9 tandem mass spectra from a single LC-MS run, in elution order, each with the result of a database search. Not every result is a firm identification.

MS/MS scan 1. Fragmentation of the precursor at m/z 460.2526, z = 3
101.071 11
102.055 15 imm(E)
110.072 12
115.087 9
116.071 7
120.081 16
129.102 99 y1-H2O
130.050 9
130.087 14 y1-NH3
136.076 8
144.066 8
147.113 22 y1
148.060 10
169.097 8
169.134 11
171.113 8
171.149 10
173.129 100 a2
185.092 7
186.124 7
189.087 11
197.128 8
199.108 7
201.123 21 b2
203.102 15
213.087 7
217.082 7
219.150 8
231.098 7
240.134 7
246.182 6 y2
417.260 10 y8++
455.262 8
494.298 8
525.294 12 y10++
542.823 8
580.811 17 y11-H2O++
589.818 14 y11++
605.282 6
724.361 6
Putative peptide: TVETDTGKTVTVK (prob. 90%)
Chemical formula: C58H103N15O23
Stretches of unproven order: T1-V2, T4-D5, T6-T11

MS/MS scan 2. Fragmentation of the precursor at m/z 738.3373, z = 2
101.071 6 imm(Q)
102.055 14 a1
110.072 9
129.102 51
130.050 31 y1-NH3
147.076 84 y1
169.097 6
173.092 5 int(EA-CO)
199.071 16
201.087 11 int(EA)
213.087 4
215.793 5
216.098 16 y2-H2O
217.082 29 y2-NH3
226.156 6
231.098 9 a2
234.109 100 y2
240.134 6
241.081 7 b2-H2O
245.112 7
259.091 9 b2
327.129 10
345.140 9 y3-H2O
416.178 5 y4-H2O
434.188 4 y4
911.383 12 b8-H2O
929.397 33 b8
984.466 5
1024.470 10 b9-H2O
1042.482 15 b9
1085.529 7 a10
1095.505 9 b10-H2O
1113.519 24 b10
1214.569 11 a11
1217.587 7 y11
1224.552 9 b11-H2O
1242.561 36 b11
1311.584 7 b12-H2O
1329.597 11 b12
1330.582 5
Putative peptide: EEAQERADIAESQ (prob. 99%)
Chemical formula: C58H94N18O27
Stretches of unproven order: A3-D8

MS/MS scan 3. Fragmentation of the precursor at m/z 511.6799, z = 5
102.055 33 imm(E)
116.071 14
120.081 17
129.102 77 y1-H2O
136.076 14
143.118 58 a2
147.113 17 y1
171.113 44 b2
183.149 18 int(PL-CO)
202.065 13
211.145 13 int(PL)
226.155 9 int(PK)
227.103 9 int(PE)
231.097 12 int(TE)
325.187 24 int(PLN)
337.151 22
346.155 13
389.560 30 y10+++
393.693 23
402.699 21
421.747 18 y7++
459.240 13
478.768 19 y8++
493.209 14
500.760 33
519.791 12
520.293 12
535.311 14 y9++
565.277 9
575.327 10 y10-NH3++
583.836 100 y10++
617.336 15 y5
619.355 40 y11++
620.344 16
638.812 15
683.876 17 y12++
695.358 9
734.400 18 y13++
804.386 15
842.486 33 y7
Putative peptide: VAPEEHPTLLTEAPLNPKANREK (prob. 90%)
Chemical formula: C112H184N32O36
Stretches of unproven order: V1-A2, P3-L10, P17-K18, A19-E22

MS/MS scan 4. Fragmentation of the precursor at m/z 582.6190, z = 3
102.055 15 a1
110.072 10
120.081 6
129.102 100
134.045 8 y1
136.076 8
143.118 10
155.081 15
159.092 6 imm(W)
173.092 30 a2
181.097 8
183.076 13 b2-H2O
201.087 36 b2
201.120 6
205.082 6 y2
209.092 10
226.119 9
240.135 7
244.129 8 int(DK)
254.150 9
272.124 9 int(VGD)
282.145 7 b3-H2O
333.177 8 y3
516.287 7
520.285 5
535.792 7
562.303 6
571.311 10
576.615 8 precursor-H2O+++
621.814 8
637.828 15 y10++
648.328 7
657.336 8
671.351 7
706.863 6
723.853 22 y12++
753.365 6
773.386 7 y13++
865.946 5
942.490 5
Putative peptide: EAVGDWRKNIEDKAD (prob. 99%)
Chemical formula: C74H116N22O27
Stretches of unproven order: E1-A2, G4-D5, W6-D12

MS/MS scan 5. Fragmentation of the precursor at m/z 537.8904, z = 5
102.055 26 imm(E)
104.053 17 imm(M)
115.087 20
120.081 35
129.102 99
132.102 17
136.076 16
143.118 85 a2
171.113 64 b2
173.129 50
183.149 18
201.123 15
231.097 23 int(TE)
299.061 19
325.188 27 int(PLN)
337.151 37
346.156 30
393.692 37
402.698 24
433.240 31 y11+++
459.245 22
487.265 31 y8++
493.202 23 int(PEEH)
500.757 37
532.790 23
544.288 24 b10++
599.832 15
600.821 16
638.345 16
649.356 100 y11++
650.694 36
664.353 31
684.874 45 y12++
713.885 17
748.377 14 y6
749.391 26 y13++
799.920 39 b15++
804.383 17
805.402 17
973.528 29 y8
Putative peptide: VAPEEHPTLLTEAPLNPKANREKM (prob. 90%)
Chemical formula: C117H193N33O37S
Stretches of unproven order: V1-A2, P3-L10, P14-L15, P17-K18, A19-M24

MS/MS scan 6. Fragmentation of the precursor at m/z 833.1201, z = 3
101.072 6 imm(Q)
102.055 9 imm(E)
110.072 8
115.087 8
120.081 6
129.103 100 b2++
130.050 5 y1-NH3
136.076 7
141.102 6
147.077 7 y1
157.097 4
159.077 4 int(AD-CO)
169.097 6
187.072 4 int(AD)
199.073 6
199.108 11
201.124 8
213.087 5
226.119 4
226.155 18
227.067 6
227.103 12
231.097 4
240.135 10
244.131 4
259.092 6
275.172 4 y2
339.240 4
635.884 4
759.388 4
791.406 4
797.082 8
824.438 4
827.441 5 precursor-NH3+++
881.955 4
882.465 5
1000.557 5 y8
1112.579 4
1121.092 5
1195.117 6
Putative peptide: KKQADSVAELGEQIDNLQRVKQ (prob. 60%); or none of these (prob. 40%)

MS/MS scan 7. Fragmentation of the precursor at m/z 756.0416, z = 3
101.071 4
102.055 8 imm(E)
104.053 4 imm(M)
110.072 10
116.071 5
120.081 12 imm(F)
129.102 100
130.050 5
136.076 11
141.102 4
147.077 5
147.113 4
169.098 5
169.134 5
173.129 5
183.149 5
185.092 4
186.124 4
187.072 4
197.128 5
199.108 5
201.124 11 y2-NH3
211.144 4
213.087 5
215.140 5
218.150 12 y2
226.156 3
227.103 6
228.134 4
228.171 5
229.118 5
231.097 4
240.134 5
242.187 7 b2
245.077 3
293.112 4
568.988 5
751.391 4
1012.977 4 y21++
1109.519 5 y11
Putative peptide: LKAGDSDGDGKIGADEFAAMVKA (prob. 60%); or none of these (prob. 40%)

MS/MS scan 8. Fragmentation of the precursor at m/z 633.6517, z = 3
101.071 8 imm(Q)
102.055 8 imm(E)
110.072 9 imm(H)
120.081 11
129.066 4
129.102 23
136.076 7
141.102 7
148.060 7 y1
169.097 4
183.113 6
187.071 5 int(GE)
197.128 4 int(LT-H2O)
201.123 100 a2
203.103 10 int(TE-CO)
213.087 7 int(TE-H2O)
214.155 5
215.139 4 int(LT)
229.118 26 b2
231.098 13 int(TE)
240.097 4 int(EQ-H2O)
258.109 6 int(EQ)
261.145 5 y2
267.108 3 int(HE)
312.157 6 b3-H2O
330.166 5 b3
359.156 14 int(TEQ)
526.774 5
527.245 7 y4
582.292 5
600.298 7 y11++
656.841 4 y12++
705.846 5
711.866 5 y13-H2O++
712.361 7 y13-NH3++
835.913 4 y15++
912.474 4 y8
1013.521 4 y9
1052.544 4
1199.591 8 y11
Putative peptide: DLTEQIGETGKSIHELE (prob. 99%)
Chemical formula: C80H131N21O32
Stretches of unproven order: D1-L2, E4-Q5, G7-E8, G10-I13, H14-E15

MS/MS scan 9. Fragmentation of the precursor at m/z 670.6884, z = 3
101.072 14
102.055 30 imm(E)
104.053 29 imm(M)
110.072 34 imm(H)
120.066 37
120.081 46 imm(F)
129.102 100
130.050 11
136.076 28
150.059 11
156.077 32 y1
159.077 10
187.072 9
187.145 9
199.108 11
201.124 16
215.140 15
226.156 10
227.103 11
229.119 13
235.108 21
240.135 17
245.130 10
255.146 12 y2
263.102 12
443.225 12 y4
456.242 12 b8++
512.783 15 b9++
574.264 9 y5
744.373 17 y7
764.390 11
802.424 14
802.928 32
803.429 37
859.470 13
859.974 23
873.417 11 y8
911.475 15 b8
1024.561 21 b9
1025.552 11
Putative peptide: KVIHDNFGIIEGLMSTVH (prob. 90%)
Chemical formula: C90H144N24O26S
Stretches of unproven order: K1-G8, G12-L13, S15-T16

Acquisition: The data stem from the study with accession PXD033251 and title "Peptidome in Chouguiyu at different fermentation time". Material from Siniperca chuatsi was analysed. Fish homogenised in 0.01 M HCl, ethanol precipitation of protein, desalting, lyophilisation, Oasis HLB and MCX cleanup; Easy-nLC 1200 C18 90 min gradient, Q Exactive HF-X positive mode, m/z 350-1500, data-dependent top-20 MS/MS. Sample conditions: material: fermented fish (Chouguiyu); treatment: spontaneous fermentation; time: 8 days fermentation; extract: peptide extract (0.01 M HCl, ethanol deproteinised). Take into account that no protease digestion was applied to these peptides. These are HCD spectra.